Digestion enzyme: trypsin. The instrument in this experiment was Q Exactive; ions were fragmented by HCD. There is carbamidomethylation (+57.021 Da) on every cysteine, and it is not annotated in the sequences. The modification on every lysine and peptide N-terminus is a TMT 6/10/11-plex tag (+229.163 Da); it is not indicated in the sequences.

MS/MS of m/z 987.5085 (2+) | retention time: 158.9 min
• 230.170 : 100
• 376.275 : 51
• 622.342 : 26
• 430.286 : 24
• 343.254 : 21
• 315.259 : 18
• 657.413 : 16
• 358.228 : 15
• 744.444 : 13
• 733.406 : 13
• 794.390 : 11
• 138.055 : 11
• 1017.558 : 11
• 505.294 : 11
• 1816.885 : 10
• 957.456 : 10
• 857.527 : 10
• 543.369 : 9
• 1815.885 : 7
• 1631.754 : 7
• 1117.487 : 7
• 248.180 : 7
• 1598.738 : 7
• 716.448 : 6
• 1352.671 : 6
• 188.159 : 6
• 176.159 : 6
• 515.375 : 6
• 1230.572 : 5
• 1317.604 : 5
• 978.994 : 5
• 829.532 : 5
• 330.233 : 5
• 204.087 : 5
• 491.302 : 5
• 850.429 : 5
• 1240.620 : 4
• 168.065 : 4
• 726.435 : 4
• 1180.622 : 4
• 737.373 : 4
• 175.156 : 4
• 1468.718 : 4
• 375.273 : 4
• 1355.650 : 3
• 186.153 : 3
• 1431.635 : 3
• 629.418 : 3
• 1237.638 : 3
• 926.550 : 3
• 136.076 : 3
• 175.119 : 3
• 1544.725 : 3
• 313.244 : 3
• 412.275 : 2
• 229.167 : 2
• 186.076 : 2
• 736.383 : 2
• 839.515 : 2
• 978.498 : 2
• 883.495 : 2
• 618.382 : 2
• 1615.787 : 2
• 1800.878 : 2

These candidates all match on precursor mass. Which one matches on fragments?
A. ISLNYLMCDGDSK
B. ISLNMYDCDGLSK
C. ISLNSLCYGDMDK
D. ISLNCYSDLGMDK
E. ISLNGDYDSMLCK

C
Compare the matched b and y ions: 10 for A, 10 for B, 23 for C, 13 for D and 10 for E.

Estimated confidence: 99%
Peak labels: 376.275 is y1, 491.302 is y2, 622.342 is y3, 737.373 is y4, 794.390 is y5, 957.456 is y6, 1117.487 is y7, 1230.572 is y8, 1317.604 is y9, 1431.635 is y10, 1544.725 is y11, 1631.754 is y12, 343.254 is b1, 430.286 is b2, 543.369 is b3, 657.413 is b4, 744.444 is b5, 857.527 is b6, 1017.558 is b7, 1180.622 is b8, 1237.638 is b9, 1352.671 is b10, 1598.738 is b12, 412.275 is b2-H2O, 726.435 is b5-H2O, 839.515 is b6-H2O, 315.259 is a1, 515.375 is a3, 629.418 is a4, 716.448 is a5, 829.532 is a6, 978.498 is parent-H2O^2, 978.994 is parent-NH3^2, 136.076 is imm Y, 230.170 is cleaved tag